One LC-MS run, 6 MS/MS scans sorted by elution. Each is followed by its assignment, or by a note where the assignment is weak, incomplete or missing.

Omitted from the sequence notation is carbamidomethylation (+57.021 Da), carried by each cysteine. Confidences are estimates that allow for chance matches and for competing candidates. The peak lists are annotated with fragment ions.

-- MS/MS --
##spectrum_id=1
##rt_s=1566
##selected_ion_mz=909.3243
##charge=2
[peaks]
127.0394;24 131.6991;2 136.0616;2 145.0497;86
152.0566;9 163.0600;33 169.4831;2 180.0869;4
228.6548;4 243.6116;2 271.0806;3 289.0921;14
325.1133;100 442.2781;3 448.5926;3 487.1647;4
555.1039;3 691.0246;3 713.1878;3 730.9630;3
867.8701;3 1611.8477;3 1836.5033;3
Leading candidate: not identified

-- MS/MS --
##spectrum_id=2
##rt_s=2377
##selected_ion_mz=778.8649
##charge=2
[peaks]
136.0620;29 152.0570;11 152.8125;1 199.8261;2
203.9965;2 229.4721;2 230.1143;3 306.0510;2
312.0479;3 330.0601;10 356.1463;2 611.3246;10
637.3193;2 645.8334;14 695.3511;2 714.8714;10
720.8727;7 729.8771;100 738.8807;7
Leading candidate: unknown

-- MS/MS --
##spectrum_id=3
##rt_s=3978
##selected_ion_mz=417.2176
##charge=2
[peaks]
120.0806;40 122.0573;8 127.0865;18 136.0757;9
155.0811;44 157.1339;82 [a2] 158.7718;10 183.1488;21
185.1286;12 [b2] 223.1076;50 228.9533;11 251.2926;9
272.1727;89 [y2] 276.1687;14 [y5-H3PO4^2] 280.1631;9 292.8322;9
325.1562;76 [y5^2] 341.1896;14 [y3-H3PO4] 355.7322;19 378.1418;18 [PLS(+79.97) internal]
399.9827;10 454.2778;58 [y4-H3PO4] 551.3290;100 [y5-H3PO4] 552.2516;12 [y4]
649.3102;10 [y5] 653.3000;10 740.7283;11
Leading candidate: ALPLS(+79.97)PR (probable, 85%) / none of these (unlikely, 15%)
PTMs: phosphorylation on S5 | Precursor mass error: -0.2 ppm | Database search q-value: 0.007 | Organism: Homo sapiens

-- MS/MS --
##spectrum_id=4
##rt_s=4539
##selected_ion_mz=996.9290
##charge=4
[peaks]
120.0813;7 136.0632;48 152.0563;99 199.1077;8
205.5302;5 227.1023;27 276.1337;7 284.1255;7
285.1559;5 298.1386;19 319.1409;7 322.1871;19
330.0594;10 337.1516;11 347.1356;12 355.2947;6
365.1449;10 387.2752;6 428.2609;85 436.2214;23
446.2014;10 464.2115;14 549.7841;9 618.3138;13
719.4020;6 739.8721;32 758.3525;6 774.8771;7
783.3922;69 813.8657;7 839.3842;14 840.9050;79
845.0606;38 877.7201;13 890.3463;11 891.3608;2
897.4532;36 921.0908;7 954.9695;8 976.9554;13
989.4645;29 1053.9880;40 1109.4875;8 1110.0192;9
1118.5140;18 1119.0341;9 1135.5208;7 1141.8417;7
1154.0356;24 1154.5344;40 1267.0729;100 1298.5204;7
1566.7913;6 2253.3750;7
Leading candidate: unknown

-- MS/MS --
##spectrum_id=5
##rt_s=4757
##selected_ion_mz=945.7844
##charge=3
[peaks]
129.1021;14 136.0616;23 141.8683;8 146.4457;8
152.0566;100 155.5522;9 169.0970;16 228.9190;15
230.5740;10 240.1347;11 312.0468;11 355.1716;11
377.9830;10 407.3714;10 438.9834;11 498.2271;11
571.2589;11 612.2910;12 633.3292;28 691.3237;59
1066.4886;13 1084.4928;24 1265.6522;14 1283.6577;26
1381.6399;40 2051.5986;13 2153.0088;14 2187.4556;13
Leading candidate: unknown

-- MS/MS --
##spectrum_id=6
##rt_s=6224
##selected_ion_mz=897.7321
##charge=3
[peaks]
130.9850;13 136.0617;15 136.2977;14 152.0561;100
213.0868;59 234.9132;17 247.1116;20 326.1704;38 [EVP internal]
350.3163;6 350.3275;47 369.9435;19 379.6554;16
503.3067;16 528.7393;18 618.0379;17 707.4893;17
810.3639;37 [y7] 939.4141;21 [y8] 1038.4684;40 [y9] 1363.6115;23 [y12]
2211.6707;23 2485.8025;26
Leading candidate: APLATGEDDDDEVPDLVENFDEASK (possible, 60%) / none of these (possible, 40%)

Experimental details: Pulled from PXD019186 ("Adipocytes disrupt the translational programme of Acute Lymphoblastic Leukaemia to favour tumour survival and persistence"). Organism of origin: Homo sapiens. Experimental condition: strain: Nalm-6; material: leukaemia cells isolated from co-culture; health: acute lymphoblastic leukaemia; medium: RPMI 1640 with 10% FBS; extract: phosphopeptides (TiO2 enrichment). For digestion, trypsin was used. The peptides were measured on Q Exactive.